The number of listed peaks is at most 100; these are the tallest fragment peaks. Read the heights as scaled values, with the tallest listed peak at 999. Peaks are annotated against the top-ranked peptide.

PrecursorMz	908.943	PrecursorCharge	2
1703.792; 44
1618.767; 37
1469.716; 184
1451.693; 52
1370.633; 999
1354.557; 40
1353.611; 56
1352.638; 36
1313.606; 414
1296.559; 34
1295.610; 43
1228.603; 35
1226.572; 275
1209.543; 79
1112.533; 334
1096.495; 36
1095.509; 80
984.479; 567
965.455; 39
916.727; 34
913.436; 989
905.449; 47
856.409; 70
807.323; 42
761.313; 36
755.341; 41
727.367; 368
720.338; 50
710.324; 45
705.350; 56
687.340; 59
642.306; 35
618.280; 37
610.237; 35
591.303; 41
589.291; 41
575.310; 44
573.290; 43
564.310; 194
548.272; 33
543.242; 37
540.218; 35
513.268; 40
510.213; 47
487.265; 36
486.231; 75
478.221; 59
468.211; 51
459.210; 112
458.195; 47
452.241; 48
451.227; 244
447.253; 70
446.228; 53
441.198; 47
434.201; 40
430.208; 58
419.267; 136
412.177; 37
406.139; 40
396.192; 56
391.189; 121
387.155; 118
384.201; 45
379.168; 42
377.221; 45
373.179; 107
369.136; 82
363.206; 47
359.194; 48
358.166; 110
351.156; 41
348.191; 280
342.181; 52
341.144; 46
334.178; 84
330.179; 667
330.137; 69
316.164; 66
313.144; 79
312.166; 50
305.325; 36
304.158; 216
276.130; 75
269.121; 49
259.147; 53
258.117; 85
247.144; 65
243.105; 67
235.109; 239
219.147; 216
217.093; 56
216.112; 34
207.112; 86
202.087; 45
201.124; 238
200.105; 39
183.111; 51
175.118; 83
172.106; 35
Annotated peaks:
175.118 → y1 +R
304.158 → y2 +E
451.227 → y3 +F
564.310 → y4 +I
727.367 → y5 +Y
856.409 → y6 +E
913.436 → y7 +G
984.479 → y8 +A
1112.533 → y9 +Q
1226.572 → y10 +N
1313.606 → y11 +S
1370.633 → y12 +G
1469.716 → y13 +V
1703.792 → y15 +SF
201.124 → b2 +IS
348.191 → b3 +F
447.253 → b4 +V
591.303 → b6 +GS
705.350 → b7 +N
434.201 → y3-NH3
1095.509 → y9-NH3
1209.543 → y10-NH3
1295.610 → y11-H2O
1296.559 → y11-NH3
1352.638 → y12-H2O
1353.611 → y12-NH3
1451.693 → y13-H2O
183.111 → b2-H2O
330.179 → b3-H2O
573.290 → b6-H2O
687.340 → b7-H2O
219.147 → internal-FV-CO
247.144 → internal-FV
330.137 → internal-SNQ
Possible peptides: {"ISFVGSNQAGEYIFER": "99%"}
Matched intensity: 66% | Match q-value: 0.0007 | Source protein: Methylmalonate-semialdehyde/malonate-semialdehyde dehydrogenase [acylating], mitochondrial (Aldh6a1, Q02253) | Taxon: Rattus norvegicus | Measured neutral mass: 1815.871 Da

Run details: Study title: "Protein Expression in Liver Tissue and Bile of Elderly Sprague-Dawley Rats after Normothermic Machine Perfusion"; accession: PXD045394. In terms of species, the sample is from Rattus norvegicus. The sample: strain: Sprague-Dawley; material: liver tissue. The sample was digested using trypsin. Tandem mass spectra were obtained on impact II.